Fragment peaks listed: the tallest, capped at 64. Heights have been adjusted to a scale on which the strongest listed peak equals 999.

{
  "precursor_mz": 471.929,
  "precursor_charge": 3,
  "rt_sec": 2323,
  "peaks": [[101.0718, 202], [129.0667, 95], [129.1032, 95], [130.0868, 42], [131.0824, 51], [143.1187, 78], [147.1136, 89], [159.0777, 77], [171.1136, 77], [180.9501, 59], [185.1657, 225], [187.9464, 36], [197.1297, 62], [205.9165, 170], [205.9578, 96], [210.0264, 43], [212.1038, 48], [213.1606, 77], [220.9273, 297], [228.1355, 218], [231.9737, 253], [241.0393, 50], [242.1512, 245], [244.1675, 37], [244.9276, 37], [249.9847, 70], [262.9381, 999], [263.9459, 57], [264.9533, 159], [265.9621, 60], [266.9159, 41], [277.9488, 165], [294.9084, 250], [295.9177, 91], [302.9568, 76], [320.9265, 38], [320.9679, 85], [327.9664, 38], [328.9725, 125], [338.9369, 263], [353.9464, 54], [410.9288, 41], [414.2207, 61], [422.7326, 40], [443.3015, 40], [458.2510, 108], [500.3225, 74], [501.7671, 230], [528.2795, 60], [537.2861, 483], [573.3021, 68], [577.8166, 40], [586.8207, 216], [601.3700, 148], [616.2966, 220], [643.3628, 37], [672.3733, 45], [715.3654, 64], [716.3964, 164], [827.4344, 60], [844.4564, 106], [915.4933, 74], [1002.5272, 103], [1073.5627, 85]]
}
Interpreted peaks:
ion	m/z
a2	101.0718
b2	129.0667
y1-H2O	129.1032
y1-NH3	130.0868
y1	147.1136
b3	242.1512
y8-NH3^2+	414.2207
y8^2+	422.7326
y4	443.3015
y9^2+	458.2510
y5	500.3225
y10^2+	501.7671
y11-H2O^2+	528.2795
y11^2+	537.2861
y12-H2O^2+	577.8166
y12^2+	586.8207
y6	601.3700
y13^2+	643.3628
y7	716.3964
y8-NH3	827.4344
y8	844.4564
y9	915.4933
y10	1002.5272
y11	1073.5627
Best hit: GALVASAQDTGPAKK [very high]
Calculated mass: 1412.7623 Da
Measured neutral mass: 1412.765 Da
Residues the ladder does not order: G1-A2, P12-K14

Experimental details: Protease: trypsin. Instrument of acquisition: Q Exactive.